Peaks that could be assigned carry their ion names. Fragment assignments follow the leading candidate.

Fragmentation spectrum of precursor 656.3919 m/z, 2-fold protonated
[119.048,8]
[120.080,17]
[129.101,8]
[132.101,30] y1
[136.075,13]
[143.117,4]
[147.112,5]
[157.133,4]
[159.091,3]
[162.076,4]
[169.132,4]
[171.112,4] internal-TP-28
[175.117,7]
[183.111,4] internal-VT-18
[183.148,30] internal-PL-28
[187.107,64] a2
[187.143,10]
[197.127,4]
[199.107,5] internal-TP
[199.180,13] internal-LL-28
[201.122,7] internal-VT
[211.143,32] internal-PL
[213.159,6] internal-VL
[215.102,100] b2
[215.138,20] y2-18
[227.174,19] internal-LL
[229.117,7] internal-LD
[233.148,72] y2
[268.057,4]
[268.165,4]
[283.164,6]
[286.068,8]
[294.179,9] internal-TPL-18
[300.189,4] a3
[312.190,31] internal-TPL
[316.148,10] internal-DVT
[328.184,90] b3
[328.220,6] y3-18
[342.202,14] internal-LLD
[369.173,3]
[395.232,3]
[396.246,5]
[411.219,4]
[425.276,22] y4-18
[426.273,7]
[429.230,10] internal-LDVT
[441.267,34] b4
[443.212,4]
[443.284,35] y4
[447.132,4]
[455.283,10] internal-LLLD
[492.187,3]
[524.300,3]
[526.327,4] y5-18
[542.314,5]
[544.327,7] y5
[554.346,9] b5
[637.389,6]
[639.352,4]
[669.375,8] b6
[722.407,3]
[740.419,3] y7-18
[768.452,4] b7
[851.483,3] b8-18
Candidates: {"DVLLLDVTPLTL": 0.99}
Modified residues: none
Elemental formula: C61H106N12O19
Calculated monoisotopic mass: 1310.7697 Da
Precursor mass error: -0.4 ppm
Explained intensity: 81%
Bond coverage: 9 of 11
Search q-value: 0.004
Order not shown by the fragments: D1-V2, P9-L10

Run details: Conditions of this sample: organism: human gut metagenome; material: feces (ex vivo cultured gut microbiota). Proteins were cut into peptides with trypsin. Instrument: Orbitrap Exploris 480 (fragmentation by HCD).